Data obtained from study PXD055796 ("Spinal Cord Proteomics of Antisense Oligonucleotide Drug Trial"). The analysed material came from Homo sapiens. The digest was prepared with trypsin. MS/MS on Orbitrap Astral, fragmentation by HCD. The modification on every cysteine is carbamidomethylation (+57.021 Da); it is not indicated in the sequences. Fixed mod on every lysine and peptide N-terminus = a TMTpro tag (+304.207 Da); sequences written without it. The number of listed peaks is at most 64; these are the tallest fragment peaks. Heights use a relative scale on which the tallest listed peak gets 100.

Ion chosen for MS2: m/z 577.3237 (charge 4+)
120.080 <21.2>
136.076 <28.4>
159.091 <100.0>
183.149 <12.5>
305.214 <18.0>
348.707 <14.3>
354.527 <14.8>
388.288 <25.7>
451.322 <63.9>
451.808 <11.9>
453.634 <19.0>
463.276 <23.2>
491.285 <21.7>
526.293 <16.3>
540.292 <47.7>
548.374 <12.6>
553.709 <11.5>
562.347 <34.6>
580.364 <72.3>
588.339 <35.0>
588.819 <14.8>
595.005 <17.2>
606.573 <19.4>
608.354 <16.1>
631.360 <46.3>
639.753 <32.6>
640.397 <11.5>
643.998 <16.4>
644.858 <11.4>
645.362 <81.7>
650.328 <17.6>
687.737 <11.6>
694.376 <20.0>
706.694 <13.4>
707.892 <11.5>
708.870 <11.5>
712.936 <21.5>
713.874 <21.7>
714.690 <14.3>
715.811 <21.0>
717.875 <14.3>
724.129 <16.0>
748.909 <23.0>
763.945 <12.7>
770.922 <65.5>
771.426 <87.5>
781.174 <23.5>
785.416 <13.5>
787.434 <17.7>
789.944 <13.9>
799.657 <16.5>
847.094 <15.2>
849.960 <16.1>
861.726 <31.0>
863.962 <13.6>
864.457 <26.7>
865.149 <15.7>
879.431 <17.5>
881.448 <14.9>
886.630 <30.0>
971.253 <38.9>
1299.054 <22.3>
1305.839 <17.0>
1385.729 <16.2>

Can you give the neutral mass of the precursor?
It is 2305.266 Da, since (m/z − 1.00728) × 4 gives that value.

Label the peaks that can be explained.
Imm-W 159.091, cleaved tag 305.214, y1 451.322, b6(2+) 540.292, y2-18 562.347, y2 580.364, b7(2+) 588.819, b3 608.354, b8(2+) 645.362, b11(2+) 770.922, b11(2+) isotope 771.426, y11(2+) 849.960, b12(2+) 863.962, b12(2+) isotope 864.457

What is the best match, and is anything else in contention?
TTTWERPLPPGWEK (confident)

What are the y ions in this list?
y1, y2 and y11.

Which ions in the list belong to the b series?
b3, b6, b7, b8, b11 and b12.

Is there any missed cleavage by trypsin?
No, none.